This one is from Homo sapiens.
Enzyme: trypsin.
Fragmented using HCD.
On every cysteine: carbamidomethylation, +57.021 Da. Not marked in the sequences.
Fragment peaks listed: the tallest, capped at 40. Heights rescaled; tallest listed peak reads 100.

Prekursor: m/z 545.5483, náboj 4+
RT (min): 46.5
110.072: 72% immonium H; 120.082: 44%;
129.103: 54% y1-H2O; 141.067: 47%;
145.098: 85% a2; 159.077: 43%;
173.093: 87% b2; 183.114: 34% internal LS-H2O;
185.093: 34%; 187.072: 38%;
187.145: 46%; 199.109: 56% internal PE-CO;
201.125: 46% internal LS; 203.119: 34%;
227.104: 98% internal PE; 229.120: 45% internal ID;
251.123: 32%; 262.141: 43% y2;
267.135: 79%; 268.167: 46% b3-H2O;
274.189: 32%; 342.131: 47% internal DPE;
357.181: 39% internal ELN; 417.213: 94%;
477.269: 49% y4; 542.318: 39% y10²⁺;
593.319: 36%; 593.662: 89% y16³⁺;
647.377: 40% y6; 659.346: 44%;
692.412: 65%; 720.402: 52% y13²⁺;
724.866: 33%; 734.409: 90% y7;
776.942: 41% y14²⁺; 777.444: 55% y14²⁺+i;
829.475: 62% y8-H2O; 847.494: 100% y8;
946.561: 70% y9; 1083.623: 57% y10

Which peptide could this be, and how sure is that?
ATIDPELNEIHVLSGLSKDK
ID confidence: 99%

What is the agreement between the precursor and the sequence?
m/z (calc) = 545.5456; error = +5.0 ppm.

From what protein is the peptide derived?
Muskelin (MKLN1, Q9UL63), residues 518 to 537.

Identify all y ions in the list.
y2, y4, y6, y7, y8, y9, y10, y13, y14 and y16.

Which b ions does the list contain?
b2.